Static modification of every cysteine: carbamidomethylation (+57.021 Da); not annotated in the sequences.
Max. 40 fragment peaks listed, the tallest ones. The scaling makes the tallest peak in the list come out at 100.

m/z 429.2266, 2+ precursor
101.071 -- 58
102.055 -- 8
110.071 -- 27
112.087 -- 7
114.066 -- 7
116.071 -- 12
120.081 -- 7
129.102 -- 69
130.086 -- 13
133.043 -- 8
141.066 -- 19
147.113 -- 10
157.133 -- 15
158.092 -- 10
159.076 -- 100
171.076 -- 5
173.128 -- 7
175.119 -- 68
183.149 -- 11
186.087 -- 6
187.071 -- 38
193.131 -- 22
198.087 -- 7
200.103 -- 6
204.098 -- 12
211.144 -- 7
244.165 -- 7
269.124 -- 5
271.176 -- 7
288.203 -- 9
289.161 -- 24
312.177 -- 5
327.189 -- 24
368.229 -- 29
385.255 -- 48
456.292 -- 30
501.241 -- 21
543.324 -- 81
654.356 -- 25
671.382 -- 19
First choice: DAQSAPLR
Match confidence: near certain
Elemental formula: C35H60N12O13 | Monoisotopic mass: 856.4403 Da | Precursor mass error: -1.9 ppm | Explained intensity: 65% | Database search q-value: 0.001 | Source protein: Beta-lactoglobulin (LGB, P02754) | Residues: 49-56 | Observed mass: 856.439 Da | Peptide ends: one end was not made by the enzyme | Residues whose order the peaks leave open: D1-A2
Peak identities:
175.12  y1
288.20  y2
385.26  y3
456.29  y4
543.32  y5
671.38  y6
187.07  b2
158.09  y1-NH3
271.18  y2-NH3
368.23  y3-NH3
654.36  y6-NH3
327.19  y6-H2O++
159.08  a2
183.15  internal-PL-CO
200.10  internal-AQ
211.14  internal-PL
101.07  immonium Q
112.09  immonium R-NH3

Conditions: Species of origin: Rattus norvegicus. Experimental condition: method: nanoLC-MS/MS, data-dependent acquisition, label-free. Protein cleavage by trypsin.